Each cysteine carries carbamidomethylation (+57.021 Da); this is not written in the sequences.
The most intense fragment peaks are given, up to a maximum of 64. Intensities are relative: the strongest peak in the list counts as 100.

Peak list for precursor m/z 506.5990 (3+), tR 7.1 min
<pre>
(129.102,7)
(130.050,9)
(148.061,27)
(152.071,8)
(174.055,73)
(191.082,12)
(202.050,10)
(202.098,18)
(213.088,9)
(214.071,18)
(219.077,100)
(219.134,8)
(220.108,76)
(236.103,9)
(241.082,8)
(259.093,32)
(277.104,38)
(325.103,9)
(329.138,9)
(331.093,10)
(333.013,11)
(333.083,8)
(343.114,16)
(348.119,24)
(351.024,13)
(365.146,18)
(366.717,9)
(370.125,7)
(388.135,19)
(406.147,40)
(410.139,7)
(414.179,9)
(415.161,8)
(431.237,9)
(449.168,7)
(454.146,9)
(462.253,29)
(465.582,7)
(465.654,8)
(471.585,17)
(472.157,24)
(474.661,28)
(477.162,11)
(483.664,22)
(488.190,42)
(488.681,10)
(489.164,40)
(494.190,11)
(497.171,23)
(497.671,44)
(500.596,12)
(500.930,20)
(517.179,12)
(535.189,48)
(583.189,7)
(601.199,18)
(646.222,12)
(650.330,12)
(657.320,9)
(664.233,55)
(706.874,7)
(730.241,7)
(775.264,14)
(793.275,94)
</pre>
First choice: KKARLEEKEEEE
Certainty: fairly high, 85%
Other contenders: anything else (very low, 15%)
Elemental formula: C63H108N18O25 | Theoretical neutral mass: 1516.7733 Da | Precursor mass error: +1.2 ppm | Share of listed intensity explained: 20% | Precursor neutral mass: 1516.775 Da | Residues whose order the peaks leave open: A3-K8
Ions assigned: 129.102 b2²⁺, 130.050 y1-H2O, 148.061 y1, 259.093 y2-H2O, 277.104 y2, 388.135 y3-H2O, 406.147 y3, 500.596 p-H2O³⁺, 500.930 p-H2O³⁺+i, 517.179 y4-H2O, 535.189 y4

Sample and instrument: Species of origin: Homo sapiens. Digestion: none; peptides measured without protease treatment. For these spectra the fragmentation method was HCD.